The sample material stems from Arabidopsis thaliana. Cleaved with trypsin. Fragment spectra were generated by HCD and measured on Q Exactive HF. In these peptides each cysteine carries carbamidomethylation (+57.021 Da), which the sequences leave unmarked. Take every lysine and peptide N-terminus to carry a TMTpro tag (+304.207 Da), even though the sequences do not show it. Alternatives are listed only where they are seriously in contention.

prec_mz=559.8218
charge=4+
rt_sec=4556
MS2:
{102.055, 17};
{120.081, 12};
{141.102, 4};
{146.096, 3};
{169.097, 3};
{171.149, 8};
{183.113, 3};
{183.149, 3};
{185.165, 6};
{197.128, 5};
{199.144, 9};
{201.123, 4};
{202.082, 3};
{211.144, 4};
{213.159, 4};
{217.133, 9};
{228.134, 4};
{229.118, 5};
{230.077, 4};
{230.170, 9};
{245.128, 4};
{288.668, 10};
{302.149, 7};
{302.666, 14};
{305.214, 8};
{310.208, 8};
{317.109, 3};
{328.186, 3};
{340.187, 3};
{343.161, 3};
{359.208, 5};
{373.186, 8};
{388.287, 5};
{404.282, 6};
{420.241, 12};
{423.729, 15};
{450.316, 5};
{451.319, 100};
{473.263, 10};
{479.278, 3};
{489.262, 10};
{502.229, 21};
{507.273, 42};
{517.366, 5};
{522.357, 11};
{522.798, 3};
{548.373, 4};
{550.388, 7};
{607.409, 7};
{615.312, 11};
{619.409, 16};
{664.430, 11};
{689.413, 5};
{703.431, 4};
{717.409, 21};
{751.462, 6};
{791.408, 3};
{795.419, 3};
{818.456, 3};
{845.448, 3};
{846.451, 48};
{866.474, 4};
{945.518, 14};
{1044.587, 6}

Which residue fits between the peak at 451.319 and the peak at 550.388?
Observed difference: 99.069. Matching residue: valine (V). Residue mass: 99.068.

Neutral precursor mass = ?
2235.258 Da, which is the difference m/z − 1.00728 multiplied by 4.

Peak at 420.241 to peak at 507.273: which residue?
The interval measures 87.032 and matches serine (S), residue mass 87.032.

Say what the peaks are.
- 451.32: y(1) +K
- 550.39: y(2) +V
- 607.41: y(3) +G
- 664.43: y(4) +G
- 751.46: y(5) +S
- 420.24: b(1) +D
- 507.27: b(2) +S
- 717.41: b(4) +PL
- 846.45: b(5) +E
- 945.52: b(6) +V
- 1044.59: b(7) +V
- 489.26: b(2)-H2O
- 479.28: a(2)
- 689.41: a(4)
- 818.46: a(5)
- 171.15: int(VV-CO)
- 183.15: int(PL-CO)
- 185.17: int(VL-CO)
- 199.14: int(VV)
- 201.12: int(EV-CO)
- 202.08: int(SGG)
- 211.14: int(PL)
- 213.16: int(VL)
- 228.13: int(LN)
- 229.12: int(EV)
- 230.08: int(ND)
- 317.11: int(NDS)
- 328.19: int(EVV)
- 340.19: int(PLE)
- 343.16: int(LND)
- 102.06: imm(E)
- 305.21: intact tag

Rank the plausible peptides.
DSPLEVVVLNDSGGVK, probability 0.99